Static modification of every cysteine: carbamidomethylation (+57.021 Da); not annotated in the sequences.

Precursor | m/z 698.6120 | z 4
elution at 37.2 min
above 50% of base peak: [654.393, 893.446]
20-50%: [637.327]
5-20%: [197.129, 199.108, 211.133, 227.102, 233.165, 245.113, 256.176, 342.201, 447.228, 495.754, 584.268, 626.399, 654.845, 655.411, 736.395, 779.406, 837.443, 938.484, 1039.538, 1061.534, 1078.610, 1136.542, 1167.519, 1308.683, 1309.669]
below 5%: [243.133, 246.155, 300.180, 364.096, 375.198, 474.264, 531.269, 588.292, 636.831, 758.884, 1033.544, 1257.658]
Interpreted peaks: [(197.129, "int VP"), (199.108, "int PT"), (227.102, "int PE"), (256.176, "b2"), (375.198, "y3"), (447.228, "b8^2+"), (474.264, "y4"), (495.754, "b9^2+"), (531.269, "b10^2+"), (637.327, "y5"), (654.845, "y12^2+"), (736.395, "y6"), (758.884, "y14-H2O^2+"), (779.406, "b7"), (837.443, "y7"), (893.446, "b8"), (938.484, "y8"), (1033.544, "a10"), (1039.538, "y9"), (1061.534, "b10"), (1257.658, "b12"), (1308.683, "y12"), (1309.669, "y25-NH3^2+")]
Possible sequences:
* RVPPVDDNPAPVPEPTATTTVYVAER [confident, 99%]
Modified residues: none; Elemental formula: C123H195N33O41; Theoretical neutral mass: 2790.4188 Da; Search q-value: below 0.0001; From protein: Lipoprotein (MXAN_0659, Q1DEJ6); Protein positions: 53-78; Organism: Myxococcus xanthus; Neutral mass: 2790.419 Da

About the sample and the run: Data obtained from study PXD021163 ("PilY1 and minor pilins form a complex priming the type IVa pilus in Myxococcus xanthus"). Sample species: Myxococcus xanthus DK 1622. Conditions of this sample: strain: DK1622 derivative. Peptides were produced with trypsin as the protease. The instrument in this experiment was Q Exactive.